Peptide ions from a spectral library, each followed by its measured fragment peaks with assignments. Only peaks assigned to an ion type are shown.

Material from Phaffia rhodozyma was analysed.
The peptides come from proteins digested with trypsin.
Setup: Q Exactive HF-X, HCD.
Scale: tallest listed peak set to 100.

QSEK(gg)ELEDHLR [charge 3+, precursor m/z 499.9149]
110.071(44%) "imm. H"
175.119(84%) "y1"
213.134(57%) "y3++"
270.648(47%) "y4++"
288.203(54%) "y2"
326.165(29%) "y5-H2O++"
391.711(44%) "y6++"
425.262(97%) "y3"
447.227(35%) "y7-H2O++"
493.911(74%) "precursor-H2O+++"
494.243(79%) "precursor-NH3+++"
540.289(98%) "y4"
577.303(26%) "y8++"
669.331(100%) "y5"
698.312(32%) "b5-H2O"
782.415(45%) "y6"
Probability: 99%

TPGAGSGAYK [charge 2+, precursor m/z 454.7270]
127.087(5%) "PG-CO internal"
129.102(20%) "y1-H2O"
130.086(12%) "y1-NH3"
136.076(7%) "imm. Y"
147.113(14%) "y1"
155.082(10%) "PG internal"
171.113(30%) "a2"
181.097(3%) "b2-H2O"
199.108(14%) "b2"
226.119(7%) "PGA internal"
238.119(3%) "b3-H2O"
256.129(5%) "b3"
283.141(3%) "PGAG internal"
310.176(10%) "y2"
404.203(100%) "y9++"
438.236(4%) "y4"
445.722(5%) "precursor-H2O++"
525.266(3%) "y5"
581.268(2%) "b8-H2O"
582.289(19%) "y6"
653.326(14%) "y7"
710.347(64%) "y8"
807.400(9%) "y9"
Probability: 99%

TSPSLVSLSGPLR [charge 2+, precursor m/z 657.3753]
157.097(10%) "SP-CO internal"
161.092(18%) "a2"
167.081(12%) "SP-H2O internal"
173.128(4%) "SL-CO internal"
175.119(12%) "y1"
185.092(31%) "SP internal"
185.165(10%) "LV-CO internal"
189.087(14%) "b2"
201.123(6%) "SL internal"
213.160(15%) "LV internal"
280.165(27%) "PSL-H2O internal"
298.176(30%) "PSL internal"
355.161(6%) "b4-H2O"
385.254(4%) "y3"
397.244(14%) "PSLV internal"
442.277(21%) "y4"
468.246(7%) "b5-H2O"
484.275(5%) "PSLVS internal"
486.254(4%) "b5"
529.309(39%) "y5"
554.324(5%) "y11-H2O++"
563.334(44%) "y11++"
567.313(4%) "b6-H2O"
585.318(4%) "b6"
642.393(21%) "y6"
729.425(100%) "y7"
828.493(69%) "y8"
941.578(30%) "y9"
1028.611(27%) "y10"
1125.662(23%) "y11"
Probability: 99%